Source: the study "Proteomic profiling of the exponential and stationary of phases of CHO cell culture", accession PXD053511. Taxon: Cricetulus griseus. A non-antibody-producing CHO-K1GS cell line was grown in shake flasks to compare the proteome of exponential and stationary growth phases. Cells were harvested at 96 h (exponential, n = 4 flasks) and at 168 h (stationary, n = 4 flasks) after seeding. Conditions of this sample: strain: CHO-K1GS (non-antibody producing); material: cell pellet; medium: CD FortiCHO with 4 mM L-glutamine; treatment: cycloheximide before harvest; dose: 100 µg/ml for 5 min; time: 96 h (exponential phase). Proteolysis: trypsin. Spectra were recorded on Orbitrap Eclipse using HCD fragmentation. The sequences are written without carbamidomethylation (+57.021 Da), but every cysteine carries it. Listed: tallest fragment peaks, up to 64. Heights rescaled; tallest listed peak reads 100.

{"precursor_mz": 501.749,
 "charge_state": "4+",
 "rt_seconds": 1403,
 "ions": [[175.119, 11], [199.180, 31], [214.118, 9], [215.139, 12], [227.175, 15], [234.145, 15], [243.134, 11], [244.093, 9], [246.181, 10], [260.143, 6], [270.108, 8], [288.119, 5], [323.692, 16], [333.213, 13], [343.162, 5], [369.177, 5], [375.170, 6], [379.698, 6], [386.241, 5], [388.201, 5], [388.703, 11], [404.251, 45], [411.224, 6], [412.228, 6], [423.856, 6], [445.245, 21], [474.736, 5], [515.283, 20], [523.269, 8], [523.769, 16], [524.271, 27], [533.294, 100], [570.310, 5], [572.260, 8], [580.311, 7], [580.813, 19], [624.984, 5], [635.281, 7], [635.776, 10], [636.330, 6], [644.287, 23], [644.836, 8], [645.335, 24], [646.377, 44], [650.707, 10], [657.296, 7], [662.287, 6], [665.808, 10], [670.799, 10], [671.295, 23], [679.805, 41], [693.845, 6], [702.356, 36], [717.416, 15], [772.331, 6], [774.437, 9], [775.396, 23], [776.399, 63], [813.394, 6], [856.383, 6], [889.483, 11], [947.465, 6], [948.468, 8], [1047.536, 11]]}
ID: MKDQGPDKENSGAIEASVK
Posterior probability: 99%
Calculated monoisotopic mass: 2002.9630 Da
Intensity explained: 49%
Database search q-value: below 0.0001
Measured neutral mass: 2002.967 Da
Annotated peaks: 215.139 int. IE-CO, 243.134 int. IE, 244.093 int. DQ, 246.181 y2+, 260.143 b2+, 270.108 int. GPD, 288.119 int. EAS, 323.692 y6++, 333.213 y3+, 375.170 b3+, 386.241 y4-H2O+, 404.251 y4+, 515.283 y5-H2O+, 533.294 y5+, 572.260 b10++, 624.984 y18+++, 635.281 b12-H2O++, 635.776 b12-NH3++, 644.287 b12++, 646.377 y6+, 670.799 b13-H2O++, 671.295 b13-NH3++, 679.805 b13++, 717.416 y7+, 772.331 b7+, 774.437 y8+